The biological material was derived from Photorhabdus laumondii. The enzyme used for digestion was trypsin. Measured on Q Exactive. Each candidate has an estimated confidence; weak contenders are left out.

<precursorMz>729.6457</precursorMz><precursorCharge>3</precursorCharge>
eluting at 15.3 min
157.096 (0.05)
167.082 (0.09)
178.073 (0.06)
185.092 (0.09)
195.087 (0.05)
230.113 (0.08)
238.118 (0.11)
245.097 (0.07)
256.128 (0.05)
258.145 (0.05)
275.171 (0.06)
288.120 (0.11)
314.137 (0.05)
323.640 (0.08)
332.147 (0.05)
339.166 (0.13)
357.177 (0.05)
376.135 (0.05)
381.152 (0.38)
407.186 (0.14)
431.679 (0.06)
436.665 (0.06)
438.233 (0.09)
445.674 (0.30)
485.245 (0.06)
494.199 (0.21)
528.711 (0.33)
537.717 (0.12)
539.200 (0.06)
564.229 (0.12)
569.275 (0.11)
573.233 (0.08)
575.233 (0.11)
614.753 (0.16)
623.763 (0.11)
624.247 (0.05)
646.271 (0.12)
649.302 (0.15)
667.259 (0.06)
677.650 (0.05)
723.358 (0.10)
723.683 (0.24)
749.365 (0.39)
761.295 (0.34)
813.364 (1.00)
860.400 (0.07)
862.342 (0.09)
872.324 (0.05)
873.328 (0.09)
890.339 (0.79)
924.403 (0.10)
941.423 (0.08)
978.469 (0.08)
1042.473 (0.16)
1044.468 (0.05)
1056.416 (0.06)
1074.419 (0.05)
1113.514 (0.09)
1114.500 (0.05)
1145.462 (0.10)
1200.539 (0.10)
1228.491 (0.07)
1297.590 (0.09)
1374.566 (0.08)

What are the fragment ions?
y2 +QK = 275.171, y3 +Y = 438.233, y4 +M = 569.275, y6 +PM(ox) = 813.364, y6++ = 407.186, y7 +Q = 941.423, y8 +T = 1042.473, y9 +A = 1113.514, y10 +S = 1200.539, y11 +P = 1297.590, y11++ = 649.302, b2 +HG = 195.087, b3 +H = 332.147, b5 +NE = 575.233, b5++ = 288.120, b6 +A = 646.271, b6++ = 323.640, b7 +D = 761.295, b7++ = 381.152, b8 +E = 890.339, b8++ = 445.674, b9++ +P = 494.199, b10 +S = 1074.419, b10++ = 537.717, b11 +A = 1145.462, b11++ = 573.233, b12++ +T = 623.763, b13 +Q = 1374.566, y2-NH3 = 258.145, y6-CH4SO = 749.365, y7-NH3 = 924.403, y8-CH4SO = 978.469, b3-H2O = 314.137, b8-H2O = 872.324, b8-H2O++ = 436.665, b10-H2O = 1056.416, b10-H2O++ = 528.711, b11-H2O++ = 564.229, b12-H2O = 1228.491, b12-H2O++ = 614.753, a8 = 862.342, int. PS-CO = 157.096, int. PS-H2O = 167.082, int. PS = 185.092, int. TQ = 230.113, int. PSA-H2O = 238.118, int. PM(ox) = 245.097, int. PSA = 256.128, int. PSAT = 357.177, int. PM(ox)M = 376.135, int. PM(ox)MY = 539.200, int. PM(ox)MYQ = 667.259, y9 isotope = 1114.500

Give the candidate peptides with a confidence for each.
HGHNEADEPSATQPM(ox)MYQK [highly likely, 90%] / HGHNEADEPSATQPMM(ox)YQK [less likely, 10%]
Too few site-determining ions to place the modification firmly.

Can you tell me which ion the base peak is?
m/z 813.364 represents y6, namely the last 6 residues (PMMYQK), charge 1+.

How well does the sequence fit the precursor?
The calculated m/z is 729.6458, so the error is -0.2 ppm.